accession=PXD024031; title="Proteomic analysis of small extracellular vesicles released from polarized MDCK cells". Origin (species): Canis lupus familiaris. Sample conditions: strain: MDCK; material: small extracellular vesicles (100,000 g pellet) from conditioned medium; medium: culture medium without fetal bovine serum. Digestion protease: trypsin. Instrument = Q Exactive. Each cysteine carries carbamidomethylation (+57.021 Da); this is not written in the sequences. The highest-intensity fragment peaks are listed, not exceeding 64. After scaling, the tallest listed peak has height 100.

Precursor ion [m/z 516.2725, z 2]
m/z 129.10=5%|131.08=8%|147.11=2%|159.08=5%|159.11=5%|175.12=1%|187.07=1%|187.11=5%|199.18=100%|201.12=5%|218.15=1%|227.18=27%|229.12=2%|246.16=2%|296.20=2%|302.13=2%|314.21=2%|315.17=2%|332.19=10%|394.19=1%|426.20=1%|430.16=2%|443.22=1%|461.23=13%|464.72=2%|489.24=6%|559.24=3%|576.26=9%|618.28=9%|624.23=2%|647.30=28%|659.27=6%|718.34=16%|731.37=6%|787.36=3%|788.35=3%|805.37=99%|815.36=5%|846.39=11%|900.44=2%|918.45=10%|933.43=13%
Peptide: LLSAADENAK [confident, 99%]
Molecular formula: C43H74N12O17; Precursor error: +0.9 ppm; Matched intensity: 82%; Bond coverage: 9 of 9; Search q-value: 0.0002; Protein match: Tetraspanin (TSPAN8, A0A8C0S7T2); Residues the ladder does not order: none
Identified fragments: y1-H2O (129.10) | SA-CO internal (131.08) | y1 (147.11) | SA internal (159.08) | AD internal (187.07) | a2 (199.18) | y2-NH3 (201.12) | y2 (218.15) | b2 (227.18) | b3-H2O (296.20) | b3 (314.21) | y3-NH3 (315.17) | y3 (332.19) | y8-H2O(2+) (394.19) | ADEN internal (430.16) | y4-H2O (443.22) | y4 (461.23) | y5-NH3 (559.24) | y5 (576.26) | y6 (647.30) | y7 (718.34) | y8-H2O (787.36) | y8-NH3 (788.35) | y8 (805.37) | y9-H2O (900.44) | y9 (918.45)
Probable co-eluting peptide: VSDLENEAR, charge 2, m/z 516.75; its peaks: y1 (175.12) | b2 (187.11) | y2 (246.16) | b3 (302.13) | y4 (489.24) | y5 (618.28) | y7 (846.39) | y8 (933.43)